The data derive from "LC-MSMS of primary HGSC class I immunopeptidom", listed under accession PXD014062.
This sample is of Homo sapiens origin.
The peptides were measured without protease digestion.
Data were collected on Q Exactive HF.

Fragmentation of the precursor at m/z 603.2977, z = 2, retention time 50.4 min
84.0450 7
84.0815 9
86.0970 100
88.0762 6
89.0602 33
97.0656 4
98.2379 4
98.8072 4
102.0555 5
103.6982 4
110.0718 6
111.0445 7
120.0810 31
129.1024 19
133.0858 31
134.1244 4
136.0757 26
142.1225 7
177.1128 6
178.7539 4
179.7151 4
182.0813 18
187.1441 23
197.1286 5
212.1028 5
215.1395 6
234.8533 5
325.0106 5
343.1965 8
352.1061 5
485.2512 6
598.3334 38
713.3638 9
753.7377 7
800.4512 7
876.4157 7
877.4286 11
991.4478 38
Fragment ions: imm. L/I = 86.0970; imm. F = 120.0810; imm. Y = 136.0757; y1+ = 182.0813; a2+ = 187.1441; b2-H2O+ = 197.1286; b2+ = 215.1395; y3+ = 485.2512; y4+ = 598.3334; y5+ = 713.3638; y6+ = 876.4157; b7+ = 877.4286; y7+ = 991.4478
Best hit: LTDYDIRFY, 0.99
Molecular formula: C57H80N12O17; Calculated monoisotopic mass: 1204.5764 Da; Precursor error: +3.7 ppm; Bonds covered: 7 of 8; Neutral mass: 1204.581 Da